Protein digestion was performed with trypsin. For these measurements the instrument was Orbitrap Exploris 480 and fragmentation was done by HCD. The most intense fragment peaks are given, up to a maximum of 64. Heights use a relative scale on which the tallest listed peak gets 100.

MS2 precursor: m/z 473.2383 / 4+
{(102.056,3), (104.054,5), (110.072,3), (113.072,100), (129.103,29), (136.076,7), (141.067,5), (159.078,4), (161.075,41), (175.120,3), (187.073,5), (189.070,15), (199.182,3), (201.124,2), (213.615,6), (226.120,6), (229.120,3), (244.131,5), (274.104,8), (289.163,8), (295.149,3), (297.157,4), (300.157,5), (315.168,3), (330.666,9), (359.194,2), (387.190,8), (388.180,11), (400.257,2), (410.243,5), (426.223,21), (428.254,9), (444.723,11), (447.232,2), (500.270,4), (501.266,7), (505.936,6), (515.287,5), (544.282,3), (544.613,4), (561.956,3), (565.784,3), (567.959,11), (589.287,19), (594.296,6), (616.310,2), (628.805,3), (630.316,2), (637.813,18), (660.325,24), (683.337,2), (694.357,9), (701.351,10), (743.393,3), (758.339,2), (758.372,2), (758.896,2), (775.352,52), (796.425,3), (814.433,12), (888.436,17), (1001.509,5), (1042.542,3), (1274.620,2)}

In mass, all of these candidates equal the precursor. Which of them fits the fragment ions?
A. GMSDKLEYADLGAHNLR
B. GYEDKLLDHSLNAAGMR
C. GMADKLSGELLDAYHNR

The answer is C.

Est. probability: 99%
Peak annotations:
102.056  Imm-E
104.054  Imm-M
110.072  Imm-H
136.076  Imm-Y
159.078  int. AD-CO
161.075  a2+
175.120  y1+
187.073  int. AD
189.070  b2+
201.124  int. LS
213.615  y3++
229.120  int. LD
244.131  int. DK
274.104  int. SGE
289.163  y2+
295.149  y4++
300.157  int. GEL
315.168  int. ADK
330.666  y5++
387.190  int. LSGE
388.180  y6++
426.223  y3+
428.254  int. ADKL
444.723  y7++
501.266  y8++
505.936  y13+++
544.282  y14+++
544.613  y14+++ 13C
565.784  y9++
567.959  y15+++
589.287  y4+
594.296  y10++
616.310  b6+
628.805  y11-H2O++
637.813  y11++
660.325  y5+
694.357  y12++
775.352  y6+
888.436  y7+
1274.620  y11+